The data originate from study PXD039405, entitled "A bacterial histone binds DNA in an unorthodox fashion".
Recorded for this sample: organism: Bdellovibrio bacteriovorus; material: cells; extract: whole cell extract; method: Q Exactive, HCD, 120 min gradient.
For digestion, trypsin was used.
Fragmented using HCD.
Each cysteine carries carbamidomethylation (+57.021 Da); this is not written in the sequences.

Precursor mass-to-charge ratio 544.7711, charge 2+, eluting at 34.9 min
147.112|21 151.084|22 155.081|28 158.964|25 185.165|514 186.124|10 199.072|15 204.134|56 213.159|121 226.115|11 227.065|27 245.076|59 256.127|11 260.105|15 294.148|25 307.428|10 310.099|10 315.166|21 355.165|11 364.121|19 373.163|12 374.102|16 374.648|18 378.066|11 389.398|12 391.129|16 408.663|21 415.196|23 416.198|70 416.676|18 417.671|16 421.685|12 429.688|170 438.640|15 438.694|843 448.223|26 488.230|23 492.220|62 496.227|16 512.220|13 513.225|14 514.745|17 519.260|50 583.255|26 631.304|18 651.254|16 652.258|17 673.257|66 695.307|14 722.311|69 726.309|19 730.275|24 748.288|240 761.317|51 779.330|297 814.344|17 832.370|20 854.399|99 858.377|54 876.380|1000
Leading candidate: LVPGTEHEGK plus a sodium ion in place of a proton (+21.982 Da), site not determined
Chance of being right: 90%
From protein: Superoxide dismutase (B9G79_07175, A0A1Z3N7C8)
Protein positions: 42-51
Protein's organism: Bdellovibrio bacteriovorus
Peak labels: 147.112 is y1 +K; 204.134 is y2 +G; 355.165 is y3 +E[+21.9819]; 492.220 is y4 +H; 722.311 is y6 +TE; 779.330 is y7 +G; 876.380 is y8 +P; 438.694 is y8^2+; 488.230 is y9^2+ +V; 213.159 is b2 +LV; 186.124 is y2-H2O; 761.317 is y7-H2O; 858.377 is y8-H2O; 429.688 is y8-H2O^2+; 185.165 is a2; 155.081 is int. PG; 256.127 is int. PGT; 673.257 is int. PGTEHE[+21.9819]